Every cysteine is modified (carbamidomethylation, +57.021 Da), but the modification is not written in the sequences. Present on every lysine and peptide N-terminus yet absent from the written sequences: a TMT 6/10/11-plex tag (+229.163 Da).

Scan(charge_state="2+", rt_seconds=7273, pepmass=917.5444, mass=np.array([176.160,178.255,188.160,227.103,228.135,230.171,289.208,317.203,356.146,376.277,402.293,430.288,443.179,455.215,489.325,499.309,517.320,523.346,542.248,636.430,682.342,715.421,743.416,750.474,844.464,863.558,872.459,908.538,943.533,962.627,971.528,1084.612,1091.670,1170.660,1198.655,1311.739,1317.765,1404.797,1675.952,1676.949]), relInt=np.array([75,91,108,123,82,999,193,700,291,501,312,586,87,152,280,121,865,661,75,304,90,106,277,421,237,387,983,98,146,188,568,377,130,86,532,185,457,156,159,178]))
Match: SLSPEEVLNIFK
Probability: 99%
Mods: only the fixed ones
Chemical formula: C79[13C]8H142N16[15N]2O24
Theoretical neutral mass: 1833.0653 Da
Precursor mass error: +4.9 ppm
Backbone bonds with an ion: 10 of 11
From protein: Orotate phosphoribosyltransferase (pyrE, B8FT06)
Species: Desulfitobacterium hafniense
Neutral mass: 1833.074 Da
Residues whose order the peaks leave open: P4-E5
Peak labels: 376.28 y1; 523.35 y2; 636.43 y3; 750.47 y4; 863.56 y5; 962.63 y6; 1091.67 y7; 1317.77 y9; 1404.80 y10; 317.20 b1; 430.29 b2; 517.32 b3; 743.42 b5; 872.46 b6; 971.53 b7; 1084.61 b8; 1198.66 b9; 1311.74 b10; 499.31 b3-H2O; 289.21 a1; 402.29 a2; 489.33 a3; 715.42 a5; 844.46 a6; 943.53 a7; 1170.66 a9; 908.54 prec-H2O(2+); 227.10 int(PE); 228.14 int(LN); 356.15 int(PEE); 443.18 int(SPEE); 455.22 int(PEEV); 682.34 int(PEEVLN); 230.17 whole tag

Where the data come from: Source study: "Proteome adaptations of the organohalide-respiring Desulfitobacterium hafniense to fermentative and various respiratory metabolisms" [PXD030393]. Origin (species): Desulfitobacterium hafniense DCB-2. Proteolysis: trypsin. Recorded with HCD fragmentation (instrument: Orbitrap Fusion Lumos).